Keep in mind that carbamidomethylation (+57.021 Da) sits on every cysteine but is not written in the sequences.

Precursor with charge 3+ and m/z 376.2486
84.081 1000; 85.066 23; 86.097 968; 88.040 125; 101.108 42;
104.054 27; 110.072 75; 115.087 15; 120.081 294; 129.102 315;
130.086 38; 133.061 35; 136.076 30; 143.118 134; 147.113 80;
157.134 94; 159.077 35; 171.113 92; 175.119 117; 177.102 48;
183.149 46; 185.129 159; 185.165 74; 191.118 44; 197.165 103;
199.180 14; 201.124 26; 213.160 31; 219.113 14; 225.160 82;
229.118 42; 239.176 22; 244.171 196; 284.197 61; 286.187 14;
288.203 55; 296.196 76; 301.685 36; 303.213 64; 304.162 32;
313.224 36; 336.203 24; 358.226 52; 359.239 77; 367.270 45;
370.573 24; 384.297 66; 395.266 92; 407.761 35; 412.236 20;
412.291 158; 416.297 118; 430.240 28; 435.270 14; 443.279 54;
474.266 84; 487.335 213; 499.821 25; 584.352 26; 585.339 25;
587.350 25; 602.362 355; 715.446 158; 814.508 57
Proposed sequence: KLAVLDALRK (confidence 0.99)
Chemical formula: C51H95N15O13
Precursor mass error: +0.5 ppm
Intensity explained: 80%
Backbone bonds with an ion: 9 of 9
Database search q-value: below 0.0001
Protein: PilN (pilN, Q306N5)
Protein positions: 85-94
Precursor neutral mass: 1125.724 Da
Order not fixed by the main ion series: none
Assigned peaks:
mz,ion
147.113,y1
303.213,y2
416.297,y3
487.335,y4
244.171,y4 2+
602.362,y5
301.685,y5 2+
715.446,y6
358.226,y6 2+
814.508,y7
407.761,y7 2+
443.279,y8 2+
499.821,y9 2+
313.224,b3
412.291,b4
129.102,y1-H2O
130.086,y1-NH3
286.187,y2-NH3
584.352,y5-H2O
585.339,y5-NH3
225.160,b2-NH3
296.196,b3-NH3
395.266,b4-NH3
101.108,a1
384.297,a4
370.573,parent-NH3 3+
143.118,int. AV-CO
157.134,int. LA-CO
171.113,int. AV
185.129,int. LA
185.165,int. VL-CO
201.124,int. LD-CO
213.160,int. VL
229.118,int. LD
284.197,int. LAV
84.081,imm K-NH3
86.097,imm L/I
88.040,imm D

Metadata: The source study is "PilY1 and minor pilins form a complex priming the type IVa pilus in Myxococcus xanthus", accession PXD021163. Sample source (organism): Myxococcus xanthus DK 1622. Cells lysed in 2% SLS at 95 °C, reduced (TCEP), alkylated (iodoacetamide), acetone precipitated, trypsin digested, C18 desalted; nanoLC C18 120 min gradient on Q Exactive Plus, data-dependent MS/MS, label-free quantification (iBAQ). Conditions of this sample: strain: DK1622 derivative. The proteins had been digested by trypsin.